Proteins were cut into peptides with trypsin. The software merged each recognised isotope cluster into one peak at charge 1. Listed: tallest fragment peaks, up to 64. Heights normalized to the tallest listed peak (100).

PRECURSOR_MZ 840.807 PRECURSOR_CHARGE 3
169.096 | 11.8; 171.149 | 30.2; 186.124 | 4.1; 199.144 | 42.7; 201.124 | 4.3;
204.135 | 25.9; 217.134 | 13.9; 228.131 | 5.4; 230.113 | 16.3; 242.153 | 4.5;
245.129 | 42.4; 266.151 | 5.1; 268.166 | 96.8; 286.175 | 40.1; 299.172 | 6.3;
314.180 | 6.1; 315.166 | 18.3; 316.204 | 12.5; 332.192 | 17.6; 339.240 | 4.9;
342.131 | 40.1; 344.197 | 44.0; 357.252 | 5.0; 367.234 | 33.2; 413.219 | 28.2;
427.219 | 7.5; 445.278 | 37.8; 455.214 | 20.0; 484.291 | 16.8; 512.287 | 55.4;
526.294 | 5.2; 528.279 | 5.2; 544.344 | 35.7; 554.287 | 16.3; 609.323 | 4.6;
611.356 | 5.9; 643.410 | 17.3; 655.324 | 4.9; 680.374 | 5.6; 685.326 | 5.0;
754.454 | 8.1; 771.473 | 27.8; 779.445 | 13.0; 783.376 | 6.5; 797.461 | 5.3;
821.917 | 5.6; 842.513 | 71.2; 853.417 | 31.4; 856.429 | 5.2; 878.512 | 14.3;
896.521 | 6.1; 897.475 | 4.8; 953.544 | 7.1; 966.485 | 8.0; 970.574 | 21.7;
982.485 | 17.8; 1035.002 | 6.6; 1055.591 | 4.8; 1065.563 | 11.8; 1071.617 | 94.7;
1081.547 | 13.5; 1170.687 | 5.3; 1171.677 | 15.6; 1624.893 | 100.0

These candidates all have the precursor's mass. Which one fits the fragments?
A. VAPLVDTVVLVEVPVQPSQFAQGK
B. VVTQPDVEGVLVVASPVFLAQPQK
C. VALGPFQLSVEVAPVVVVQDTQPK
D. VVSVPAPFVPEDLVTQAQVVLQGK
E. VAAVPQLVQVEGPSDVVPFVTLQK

Answer: D

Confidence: 0.99
Peak identities:
* 204.14 = y2
* 332.19 = y3
* 445.28 = y4
* 544.34 = y5
* 643.41 = y6
* 771.47 = y7
* 842.51 = y8
* 970.57 = y9
* 1071.62 = y10
* 1170.69 = y11
* 1624.89 = y15
* 199.14 = b2
* 286.18 = b3
* 797.46 = b8
* 896.52 = b9
* 186.12 = y2-H2O
* 314.18 = y3-H2O
* 315.17 = y3-NH3
* 754.45 = y7-NH3
* 953.54 = y9-NH3
* 268.17 = b3-H2O
* 367.23 = b4-H2O
* 779.45 = b8-H2O
* 878.51 = b9-H2O
* 171.15 = a2
* 169.10 = int. PA
* 201.12 = int. VT
* 217.13 = int. PF-CO
* 230.11 = int. TQ
* 245.13 = int. PF
* 266.15 = int. PAP
* 299.17 = int. AQV
* 342.13 = int. PED
* 344.20 = int. PFV
* 413.22 = int. PAPF
* 455.21 = int. PEDL
* 512.29 = int. PAPFV
* 554.29 = int. PEDLV